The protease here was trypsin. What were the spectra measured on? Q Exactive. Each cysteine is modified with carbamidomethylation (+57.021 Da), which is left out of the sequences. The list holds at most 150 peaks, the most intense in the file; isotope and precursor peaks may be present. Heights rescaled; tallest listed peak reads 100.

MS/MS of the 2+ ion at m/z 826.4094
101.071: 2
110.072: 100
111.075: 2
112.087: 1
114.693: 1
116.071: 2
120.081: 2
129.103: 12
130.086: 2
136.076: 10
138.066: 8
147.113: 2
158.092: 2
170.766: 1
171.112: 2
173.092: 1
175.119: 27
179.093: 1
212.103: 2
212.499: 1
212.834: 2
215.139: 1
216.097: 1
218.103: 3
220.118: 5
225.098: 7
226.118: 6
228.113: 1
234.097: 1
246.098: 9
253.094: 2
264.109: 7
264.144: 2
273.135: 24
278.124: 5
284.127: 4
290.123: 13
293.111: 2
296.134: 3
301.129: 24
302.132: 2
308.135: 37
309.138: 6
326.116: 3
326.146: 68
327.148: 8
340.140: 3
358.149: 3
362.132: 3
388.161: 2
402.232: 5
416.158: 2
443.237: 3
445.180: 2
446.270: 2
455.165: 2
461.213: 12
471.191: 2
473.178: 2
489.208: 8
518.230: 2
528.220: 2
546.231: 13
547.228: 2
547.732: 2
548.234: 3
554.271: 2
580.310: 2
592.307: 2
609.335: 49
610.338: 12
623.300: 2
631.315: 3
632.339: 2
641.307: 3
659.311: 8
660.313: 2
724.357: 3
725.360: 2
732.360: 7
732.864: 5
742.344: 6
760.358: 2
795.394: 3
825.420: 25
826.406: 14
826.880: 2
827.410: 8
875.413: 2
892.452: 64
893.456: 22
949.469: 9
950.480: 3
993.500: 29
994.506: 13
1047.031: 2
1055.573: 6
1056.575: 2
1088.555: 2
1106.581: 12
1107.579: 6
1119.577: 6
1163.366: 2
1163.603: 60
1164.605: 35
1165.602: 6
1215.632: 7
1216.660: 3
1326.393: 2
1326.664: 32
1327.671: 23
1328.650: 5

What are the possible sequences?
  TSHYGLTPADYTAVR (secure)

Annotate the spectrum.
175.12 y1 | 446.27 y4 | 609.34 y5 | 724.36 y6 | 795.39 y7 | 892.45 y8 | 993.50 y9 | 1106.58 y10 | 1163.60 y11 | 1326.66 y12 | 732.36 y13^2 | 326.15 b3 | 489.21 b4 | 546.23 b5 | 659.31 b6 | 760.36 b7 | 158.09 y1-NH3 | 592.31 y5-NH3 | 875.41 y8-NH3 | 1088.56 y10-H2O | 308.14 b3-H2O | 471.19 b4-H2O | 528.22 b5-H2O | 641.31 b6-H2O | 742.34 b7-H2O | 461.21 a4 | 631.32 a6 | 826.41 precursor^2 | 171.11 internal-GL | 173.09 internal-TA | 215.14 internal-LT | 225.10 internal-SH | 273.14 internal-HY-CO | 301.13 internal-HY | 358.15 internal-HYG | 388.16 internal-SHY | 445.18 internal-SHYG | 548.23 internal-PADYT | 110.07 H immonium | 112.09 R-NH3 immonium | 136.08 Y immonium | 111.08 H immonium isotope | 302.13 internal-HY isotope | 309.14 b3-H2O isotope | 327.15 b3 isotope | 610.34 y5 isotope | 660.31 b6 isotope | 725.36 y6 isotope | 732.86 y13^2 isotope | 893.46 y8 isotope | 994.51 y9 isotope | 1107.58 y10 isotope | 1164.61 y11 isotope | 1165.60 y11 2nd isotope | 1327.67 y12 isotope

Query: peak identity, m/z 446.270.
The ion y4 gives the peak at m/z 446.270; it corresponds to the last 4 residues (TAVR), charge 1+.

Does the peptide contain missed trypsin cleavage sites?
No, none.

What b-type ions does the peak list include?
b3, b4, b5, b6 and b7.

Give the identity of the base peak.
The signal at m/z 110.072 corresponds to H immonium, namely the immonium ion of histidine.